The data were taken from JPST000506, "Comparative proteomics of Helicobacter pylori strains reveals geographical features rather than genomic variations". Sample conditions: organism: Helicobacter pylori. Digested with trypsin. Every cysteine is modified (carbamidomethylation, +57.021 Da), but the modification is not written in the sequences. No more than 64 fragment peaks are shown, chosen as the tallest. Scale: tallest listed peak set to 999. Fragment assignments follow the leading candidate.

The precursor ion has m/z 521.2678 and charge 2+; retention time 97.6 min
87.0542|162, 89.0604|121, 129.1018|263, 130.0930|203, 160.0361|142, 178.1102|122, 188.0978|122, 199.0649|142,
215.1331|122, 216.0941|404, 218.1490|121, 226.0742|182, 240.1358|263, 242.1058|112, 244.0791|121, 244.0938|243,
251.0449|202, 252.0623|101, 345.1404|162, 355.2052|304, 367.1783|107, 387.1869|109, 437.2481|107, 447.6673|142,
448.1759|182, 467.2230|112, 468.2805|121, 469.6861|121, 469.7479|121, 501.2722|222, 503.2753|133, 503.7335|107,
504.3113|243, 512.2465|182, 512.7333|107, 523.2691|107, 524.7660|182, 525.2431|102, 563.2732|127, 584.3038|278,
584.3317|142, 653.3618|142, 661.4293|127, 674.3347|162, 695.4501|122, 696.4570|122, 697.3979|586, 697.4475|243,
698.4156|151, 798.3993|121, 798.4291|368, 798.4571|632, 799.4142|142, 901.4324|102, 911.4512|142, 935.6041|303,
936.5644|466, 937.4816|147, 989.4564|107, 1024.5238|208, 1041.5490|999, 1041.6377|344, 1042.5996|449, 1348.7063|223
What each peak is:
mz,ion
798.4571,y7
697.3979,y6
216.0941,a2
355.2052,y3
584.3038,y5
129.1018,y1-H2O
244.0938,b2
87.0542,a1
345.1404,b3
218.1490,y2
Proposed peptide: NETLTQHAK (very strong, 98%)
PTMs: none
Elemental formula: C43H72N14O16
Theoretical neutral mass: 1040.5251 Da
Precursor mass error: -3.9 ppm
Share of listed intensity explained: 24%
Bond coverage: 5 of 8
Neutral mass: 1040.521 Da